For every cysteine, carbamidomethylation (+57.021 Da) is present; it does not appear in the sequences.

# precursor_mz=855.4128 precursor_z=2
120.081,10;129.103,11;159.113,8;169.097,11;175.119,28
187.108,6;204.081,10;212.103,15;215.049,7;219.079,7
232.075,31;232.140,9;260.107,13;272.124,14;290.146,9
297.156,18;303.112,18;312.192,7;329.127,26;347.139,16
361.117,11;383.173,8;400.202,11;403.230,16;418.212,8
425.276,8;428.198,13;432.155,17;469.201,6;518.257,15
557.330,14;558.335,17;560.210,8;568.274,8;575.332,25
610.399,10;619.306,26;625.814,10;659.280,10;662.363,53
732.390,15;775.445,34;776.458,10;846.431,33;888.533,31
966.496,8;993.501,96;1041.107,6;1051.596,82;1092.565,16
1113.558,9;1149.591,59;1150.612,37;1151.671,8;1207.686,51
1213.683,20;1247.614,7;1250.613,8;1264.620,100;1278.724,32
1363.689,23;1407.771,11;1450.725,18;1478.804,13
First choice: AGMSVDGVFNLTDIDR (0.99)
PTMs: none; Chemical formula: C72H116N20O26S; Precursor mass error: +1.2 ppm; Share of listed intensity explained: 48%; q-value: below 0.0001; Protein match: Carbamoyl phosphate synthase large chain (carB, A0A6L9JNM4); Taxon: Photorhabdus laumondii; Observed mass: 1708.811 Da
Annotation: 1264.620 = y11, 993.501 = y8, 1149.591 = y10, 1150.612 = y10 isotope, 846.431 = y7, 175.119 = y1, 329.127 = b4-H2O, 619.306 = y5, 1363.689 = y12, 1450.725 = y13, 403.230 = y3, 1092.565 = y9, 347.139 = b4, 732.390 = y6, 518.257 = y4, 272.124 = int. VDG, 260.107 = b3, 428.198 = b5-H2O, 169.097 = int. SV-H2O, 120.081 = F immonium, 290.146 = y2, 159.113 = int. SV-CO, 418.212 = int. GVFN, 219.079 = int. MS, 187.108 = int. SV
Apparently also in the isolation window: ACAEAGVYLISPFVGR/2 at m/z 855.44, with 232.075 = b2, 232.140 = y2, 303.112 = b3, 432.155 = b4, 560.210 = b6, 575.332 = y5, 659.280 = b7, 662.363 = y6, 775.445 = y7, 888.533 = y8, 1051.596 = y9, 1207.686 = y11, 1278.724 = y12, 1407.771 = y13, 1478.804 = y14

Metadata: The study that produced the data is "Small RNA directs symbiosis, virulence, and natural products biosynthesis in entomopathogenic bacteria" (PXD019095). Derived from Photorhabdus laumondii. The proteins had been digested by trypsin. Acquisition was done on Q Exactive.